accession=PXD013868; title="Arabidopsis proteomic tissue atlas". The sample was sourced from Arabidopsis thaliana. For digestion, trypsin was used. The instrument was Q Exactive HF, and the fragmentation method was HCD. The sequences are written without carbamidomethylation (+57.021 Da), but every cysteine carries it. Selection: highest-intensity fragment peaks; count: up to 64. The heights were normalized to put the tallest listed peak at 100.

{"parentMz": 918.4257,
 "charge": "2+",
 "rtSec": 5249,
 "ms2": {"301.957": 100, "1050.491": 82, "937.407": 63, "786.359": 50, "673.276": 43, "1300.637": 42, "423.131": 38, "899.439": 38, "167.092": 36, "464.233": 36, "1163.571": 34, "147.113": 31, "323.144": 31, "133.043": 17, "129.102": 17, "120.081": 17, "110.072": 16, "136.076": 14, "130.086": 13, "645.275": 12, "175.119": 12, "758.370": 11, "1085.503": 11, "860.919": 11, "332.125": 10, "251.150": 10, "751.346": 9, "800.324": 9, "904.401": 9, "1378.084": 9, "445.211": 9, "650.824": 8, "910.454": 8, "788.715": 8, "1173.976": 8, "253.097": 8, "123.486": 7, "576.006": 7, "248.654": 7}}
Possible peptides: {"DFCLHLLGEATDSTEK": "firm"}
PTMs: only the fixed ones
Molecular formula: C78H122N20O29S
Calculated mass: 1834.8407 Da
Error: -2.1 ppm
Intensity explained: 66%
Backbone bonds with an ion: 9 of 15
Measured neutral mass: 1834.837 Da
Residues whose order the peaks leave open: F2-C3, G8-E9, A10-D12, S13-E15
Identified fragments: 147.11 [y1+], 464.23 [y4+], 751.35 [y7+], 937.41 [y9+], 1050.49 [y10+], 1163.57 [y11+], 1300.64 [y12+], 650.82 [y12++], 860.92 [y15++], 423.13 [b3+], 673.28 [b5+], 786.36 [b6+], 899.44 [b7+], 1085.50 [b9+], 129.10 [y1-H2O+], 130.09 [y1-NH3+], 645.28 [a5+], 251.15 [LH internal], 110.07 [H immonium], 120.08 [F immonium], 133.04 [C(cam) immonium]